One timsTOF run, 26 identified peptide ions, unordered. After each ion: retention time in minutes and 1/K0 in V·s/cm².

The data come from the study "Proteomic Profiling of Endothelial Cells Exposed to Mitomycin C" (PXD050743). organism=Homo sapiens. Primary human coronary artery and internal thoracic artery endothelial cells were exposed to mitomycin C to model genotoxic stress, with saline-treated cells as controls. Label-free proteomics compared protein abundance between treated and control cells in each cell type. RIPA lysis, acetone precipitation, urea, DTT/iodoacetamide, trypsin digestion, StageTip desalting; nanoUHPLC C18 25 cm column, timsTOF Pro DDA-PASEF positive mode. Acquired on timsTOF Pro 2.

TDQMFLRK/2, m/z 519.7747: 13.5 min, 1/K0 0.843
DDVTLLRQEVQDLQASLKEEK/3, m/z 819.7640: 55.6 min, 1/K0 1.052
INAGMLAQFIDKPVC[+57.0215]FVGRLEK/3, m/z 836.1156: 58.6 min, 1/K0 1.066
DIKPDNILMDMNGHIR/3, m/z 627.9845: 40.6 min, 1/K0 0.919
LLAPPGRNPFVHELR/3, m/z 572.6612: 30.3 min, 1/K0 0.864
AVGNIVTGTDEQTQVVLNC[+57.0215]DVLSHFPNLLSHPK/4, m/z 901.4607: 58.2 min, 1/K0 1.041
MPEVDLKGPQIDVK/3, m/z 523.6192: 44.3 min, 1/K0 0.842
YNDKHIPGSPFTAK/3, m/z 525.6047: 15.9 min, 1/K0 0.825
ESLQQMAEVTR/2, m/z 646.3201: 24.4 min, 1/K0 0.928
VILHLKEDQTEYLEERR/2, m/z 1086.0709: 22.6 min, 1/K0 1.212
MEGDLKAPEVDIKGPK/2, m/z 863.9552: 23.0 min, 1/K0 1.089
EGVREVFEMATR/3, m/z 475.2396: 30.7 min, 1/K0 0.766
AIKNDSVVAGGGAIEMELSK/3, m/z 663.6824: 32.3 min, 1/K0 0.992
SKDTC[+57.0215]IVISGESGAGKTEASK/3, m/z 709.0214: 11.5 min, 1/K0 0.966
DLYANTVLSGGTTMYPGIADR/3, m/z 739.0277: 48.8 min, 1/K0 0.930
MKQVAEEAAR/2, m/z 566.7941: 6.9 min, 1/K0 0.883
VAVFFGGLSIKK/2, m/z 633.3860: 41.1 min, 1/K0 0.982
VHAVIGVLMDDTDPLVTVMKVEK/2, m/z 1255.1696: 57.1 min, 1/K0 1.398
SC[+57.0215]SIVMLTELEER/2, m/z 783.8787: 46.5 min, 1/K0 1.041
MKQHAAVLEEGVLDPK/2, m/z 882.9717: 20.7 min, 1/K0 1.126
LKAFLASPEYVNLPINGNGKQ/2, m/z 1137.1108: 49.4 min, 1/K0 1.267
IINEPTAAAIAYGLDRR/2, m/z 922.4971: 39.3 min, 1/K0 1.199
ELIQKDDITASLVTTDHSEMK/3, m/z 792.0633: 31.8 min, 1/K0 1.046
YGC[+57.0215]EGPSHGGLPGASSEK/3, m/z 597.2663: 11.2 min, 1/K0 0.822
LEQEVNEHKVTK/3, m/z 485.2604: 6.9 min, 1/K0 0.734
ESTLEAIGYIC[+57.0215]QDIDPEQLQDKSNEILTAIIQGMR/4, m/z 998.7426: 63.5 min, 1/K0 1.002